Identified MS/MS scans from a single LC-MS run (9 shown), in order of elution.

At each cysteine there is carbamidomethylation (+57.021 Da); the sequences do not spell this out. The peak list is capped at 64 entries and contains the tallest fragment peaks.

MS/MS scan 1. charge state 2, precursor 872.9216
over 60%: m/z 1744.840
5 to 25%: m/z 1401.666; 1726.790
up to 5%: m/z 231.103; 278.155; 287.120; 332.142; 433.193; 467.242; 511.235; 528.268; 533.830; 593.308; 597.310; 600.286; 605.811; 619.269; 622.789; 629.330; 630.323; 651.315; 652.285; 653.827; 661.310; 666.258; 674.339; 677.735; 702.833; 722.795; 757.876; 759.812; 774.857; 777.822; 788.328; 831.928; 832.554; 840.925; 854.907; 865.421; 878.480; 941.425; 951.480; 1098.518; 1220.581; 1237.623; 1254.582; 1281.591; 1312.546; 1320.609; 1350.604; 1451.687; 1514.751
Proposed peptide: TELTTTM(+15.99)TEKESVMK [90%]
Precursor neutral mass: 1743.829 Da
Order taken from the database: T1-E2, T8-E11, S12-V13, M14-K15
Matched peaks:
- y2, 278.155
- y8-H2O 2+, 467.242
- b5-H2O, 528.268
- y10 2+, 600.286
- y13 2+, 757.876
- parent-CH4SO 2+, 840.925
- y8, 951.480
- y9, 1098.518
- b11, 1281.591
- b12-H2O, 1350.604
- y12, 1401.666
- y13, 1514.751
- parent, 1744.840

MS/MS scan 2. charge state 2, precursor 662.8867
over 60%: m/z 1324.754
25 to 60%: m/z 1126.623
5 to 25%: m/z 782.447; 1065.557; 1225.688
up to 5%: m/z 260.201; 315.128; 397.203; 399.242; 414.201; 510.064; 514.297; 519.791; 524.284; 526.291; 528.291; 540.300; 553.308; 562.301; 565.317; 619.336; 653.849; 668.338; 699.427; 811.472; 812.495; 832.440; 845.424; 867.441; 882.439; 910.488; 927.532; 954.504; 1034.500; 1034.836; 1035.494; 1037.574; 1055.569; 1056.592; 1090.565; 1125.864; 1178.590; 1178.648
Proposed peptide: VVAQDLRGPELK [99%]
From protein: Thioredoxin-like (SAMN05444388_107101, A0A1M5QNC0)
Protein positions: 71-82
Organism: Flavobacterium johnsoniae
Precursor neutral mass: 1323.759 Da
Order taken from the database: G8-E10
Matched peaks:
- y2, 260.201
- internal AQD, 315.128
- y9-NH3 2+, 519.791
- b10-H2O 2+, 524.284
- y5-NH3, 526.291
- y9 2+, 528.291
- y6, 699.427
- b7, 782.447
- y7, 812.495
- y8-NH3, 910.488
- y8, 927.532
- y9-H2O, 1037.574
- y9, 1055.569
- b10, 1065.557
- y10, 1126.623
- b11, 1178.648
- y11, 1225.688
- parent, 1324.754

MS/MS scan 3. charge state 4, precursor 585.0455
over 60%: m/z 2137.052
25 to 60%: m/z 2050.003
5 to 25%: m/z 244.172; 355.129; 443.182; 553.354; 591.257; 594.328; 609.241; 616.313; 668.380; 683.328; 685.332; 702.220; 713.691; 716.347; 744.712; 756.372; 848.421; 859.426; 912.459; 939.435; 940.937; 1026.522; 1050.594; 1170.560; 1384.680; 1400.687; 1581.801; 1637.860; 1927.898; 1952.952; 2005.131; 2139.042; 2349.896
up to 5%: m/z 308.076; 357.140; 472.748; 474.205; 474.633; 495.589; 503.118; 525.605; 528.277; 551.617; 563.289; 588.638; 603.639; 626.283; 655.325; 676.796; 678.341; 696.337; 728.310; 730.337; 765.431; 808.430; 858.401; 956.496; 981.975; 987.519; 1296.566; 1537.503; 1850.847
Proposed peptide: SLSPEELAKEEHKDFSSYIK [90%]
From protein: UDP-glucuronate decarboxylase (Fjoh_1037, A5FL45)
Protein positions: 308-327
Organism: Flavobacterium johnsoniae
Precursor neutral mass: 2336.153 Da
Order taken from the database: E6-L7, A8-H12, D14-K20
Matched peaks:
- y19 4+, 563.289
- y11-NH3 2+, 683.328
- b7, 756.372
- y7, 859.426
- y15 2+, 912.459
- y8, 987.519
- y13, 1581.801
- y16, 1952.952
- y17, 2050.003
- y18, 2137.052

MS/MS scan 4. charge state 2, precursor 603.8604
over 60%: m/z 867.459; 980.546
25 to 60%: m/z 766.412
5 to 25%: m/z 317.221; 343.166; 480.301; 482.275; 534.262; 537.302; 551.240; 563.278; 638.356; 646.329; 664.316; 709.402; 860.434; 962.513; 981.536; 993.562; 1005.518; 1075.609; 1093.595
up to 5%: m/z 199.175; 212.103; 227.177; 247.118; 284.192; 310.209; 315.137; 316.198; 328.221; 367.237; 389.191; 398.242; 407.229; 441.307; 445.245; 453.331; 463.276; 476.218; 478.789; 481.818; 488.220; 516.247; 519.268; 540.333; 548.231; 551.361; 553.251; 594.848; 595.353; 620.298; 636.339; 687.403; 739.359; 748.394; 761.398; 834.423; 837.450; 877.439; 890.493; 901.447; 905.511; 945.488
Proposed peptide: ILLTGATGYIGK [99%]
From protein: Epimerase (BKM63_16825, A0A1J7BPB0)
Protein positions: 3-14
Organism: Flavobacterium johnsoniae
Precursor neutral mass: 1205.706 Da
Order taken from the database: G8-Y9, I10-K12
Matched peaks:
- b2, 227.177
- y3, 317.221
- b4, 441.307
- y5, 537.302
- b6-H2O, 551.361
- parent-H2O 2+, 594.848
- parent-NH3 2+, 595.353
- y6, 638.356
- y7, 709.402
- y8-H2O, 748.394
- y8, 766.412
- y9, 867.459
- b9, 890.493
- y10-H2O, 962.513
- y10, 980.546
- y11-H2O, 1075.609

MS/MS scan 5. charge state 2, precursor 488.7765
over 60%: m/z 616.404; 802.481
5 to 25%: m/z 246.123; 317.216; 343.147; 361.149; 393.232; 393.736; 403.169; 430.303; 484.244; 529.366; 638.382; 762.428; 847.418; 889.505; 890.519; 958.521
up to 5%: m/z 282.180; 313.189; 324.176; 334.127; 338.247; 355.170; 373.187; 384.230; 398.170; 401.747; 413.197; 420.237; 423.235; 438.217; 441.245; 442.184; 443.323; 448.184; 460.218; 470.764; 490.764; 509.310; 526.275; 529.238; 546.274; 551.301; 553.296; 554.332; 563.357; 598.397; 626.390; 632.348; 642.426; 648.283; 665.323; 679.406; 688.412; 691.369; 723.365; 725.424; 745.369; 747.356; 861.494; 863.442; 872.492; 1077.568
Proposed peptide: SSWSVLGLK [99%]
From protein: DUF1349 domain-containing protein (Fjoh_4481, A5FBD2)
Protein positions: 127-135
Organism: Flavobacterium johnsoniae
Precursor neutral mass: 975.538 Da
Order taken from the database: G7-K9
Matched peaks:
- y3, 317.216
- b3, 361.149
- internal WSV, 373.187
- y7-NH3 2+, 393.232
- y7 2+, 401.747
- y4, 430.303
- b4, 448.184
- internal SWSV, 460.218
- b5-H2O, 529.238
- y5, 529.366
- y6-H2O, 598.397
- y6, 616.404
- y7, 802.481
- y8-NH3, 872.492
- y8, 889.505

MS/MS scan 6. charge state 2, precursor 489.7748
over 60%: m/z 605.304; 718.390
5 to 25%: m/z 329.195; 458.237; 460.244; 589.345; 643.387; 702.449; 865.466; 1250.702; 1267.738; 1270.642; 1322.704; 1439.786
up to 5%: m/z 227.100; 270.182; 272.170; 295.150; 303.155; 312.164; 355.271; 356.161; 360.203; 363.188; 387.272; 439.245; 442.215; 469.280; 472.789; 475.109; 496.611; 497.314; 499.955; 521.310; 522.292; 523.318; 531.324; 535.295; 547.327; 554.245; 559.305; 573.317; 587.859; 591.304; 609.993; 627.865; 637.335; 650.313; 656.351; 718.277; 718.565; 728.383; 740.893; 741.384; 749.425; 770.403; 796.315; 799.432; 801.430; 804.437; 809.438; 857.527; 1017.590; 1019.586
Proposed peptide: LFIFEGPR [99%]
From protein: Hypothetical lipoprotein (Fjoh_3705, A5FDK5)
Protein positions: 62-69
Organism: Flavobacterium johnsoniae
Precursor neutral mass: 977.535 Da
Order taken from the database: none
Matched peaks:
- y2, 272.170
- y5 2+, 303.155
- y3-NH3, 312.164
- y3, 329.195
- y4, 458.237
- b4, 521.310
- y5, 605.304
- y6, 718.390
- b7, 804.437
- y7, 865.466

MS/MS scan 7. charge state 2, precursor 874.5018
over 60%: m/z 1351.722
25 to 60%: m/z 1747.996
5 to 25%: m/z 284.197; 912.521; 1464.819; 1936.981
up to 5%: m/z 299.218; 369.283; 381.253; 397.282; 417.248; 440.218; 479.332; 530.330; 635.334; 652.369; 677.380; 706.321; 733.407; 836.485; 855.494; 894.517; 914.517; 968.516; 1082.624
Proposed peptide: IAVLPGDGIGPEVIAQAK [90%]
From protein: 3-isopropylmalate dehydrogenase (leuB, A5FFY7)
Protein positions: 5-22
Organism: Flavobacterium johnsoniae
Precursor neutral mass: 1746.989 Da
Order taken from the database: I1-V3, P5-D7, G8-I9, P11-V13, A15-K18
Matched peaks:
- b3, 284.197
- internal AVLP, 381.253
- b4, 397.282
- y4, 417.248
- internal PGDGI, 440.218
- y5, 530.330
- b9, 836.485
- y8, 855.494
- y9, 912.521
- y11, 1082.624
- y14, 1351.722
- y15, 1464.819
- parent, 1747.996

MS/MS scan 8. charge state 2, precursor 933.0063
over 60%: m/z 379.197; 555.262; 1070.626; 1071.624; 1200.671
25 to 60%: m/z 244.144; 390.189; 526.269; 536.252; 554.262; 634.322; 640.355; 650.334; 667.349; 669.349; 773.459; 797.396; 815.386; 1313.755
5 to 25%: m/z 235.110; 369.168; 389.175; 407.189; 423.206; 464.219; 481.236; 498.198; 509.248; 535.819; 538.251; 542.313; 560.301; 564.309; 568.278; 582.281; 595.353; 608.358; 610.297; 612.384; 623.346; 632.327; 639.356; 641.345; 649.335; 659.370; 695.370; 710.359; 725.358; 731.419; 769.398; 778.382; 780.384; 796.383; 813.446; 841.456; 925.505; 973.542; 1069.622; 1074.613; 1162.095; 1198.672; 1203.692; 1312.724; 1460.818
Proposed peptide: SVGYFIEPTVIVTTNPK [90%]
Precursor neutral mass: 1863.998 Da
Order taken from the database: S1-Y4, P8-I11, T13-K17
Matched peaks:
- a4, 379.197
- b4-H2O, 389.175
- b4, 407.189
- b5-H2O, 536.252
- b5, 554.262
- y5, 560.301
- b6-H2O, 649.335
- y6, 659.370
- b6, 667.349
- b7-H2O, 778.382
- b7, 796.383
- y10, 1069.622
- y11, 1198.672

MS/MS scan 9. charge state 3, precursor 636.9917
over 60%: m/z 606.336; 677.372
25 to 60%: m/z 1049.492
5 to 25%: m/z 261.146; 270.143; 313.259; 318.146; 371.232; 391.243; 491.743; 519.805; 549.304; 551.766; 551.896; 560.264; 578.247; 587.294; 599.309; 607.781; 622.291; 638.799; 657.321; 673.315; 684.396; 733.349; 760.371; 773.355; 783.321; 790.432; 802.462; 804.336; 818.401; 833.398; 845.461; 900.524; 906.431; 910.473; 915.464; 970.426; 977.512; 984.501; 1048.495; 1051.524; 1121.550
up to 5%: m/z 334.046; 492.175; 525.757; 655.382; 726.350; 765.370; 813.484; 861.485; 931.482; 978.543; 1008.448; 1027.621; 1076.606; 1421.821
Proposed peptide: KLNDDFTVDALAGFNIR [90%]
From protein: TonB-linked outer membrane protein, SusC/RagA family (SAMN05444388_11434, A0A1M5UKU0)
Protein positions: 538-554
Organism: Flavobacterium johnsoniae
Precursor neutral mass: 1907.953 Da
Order taken from the database: K1-F6, T7-D9, F14-R17
Matched peaks:
- y4, 549.304
- b10-NH3 2+, 551.766
- b10 2+, 560.264
- y5, 606.336
- y6, 677.372
- b6, 733.349
- y8, 861.485
- b8-H2O, 915.464
- b9, 1048.495

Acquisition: Source organism: Flavobacterium johnsoniae. Outer membrane fractions of Flavobacterium johnsoniae wild type and lolA1 or lolB1 deletion strains grown in rich CYE medium were compared by label-free proteomics. The aim was to see which outer membrane proteins and lipoproteins, especially gliding and Type IX secretion components, depend on LolA1 and LolB1. Proteolysis was carried out with trypsin. MS instrument: timsTOF Pro.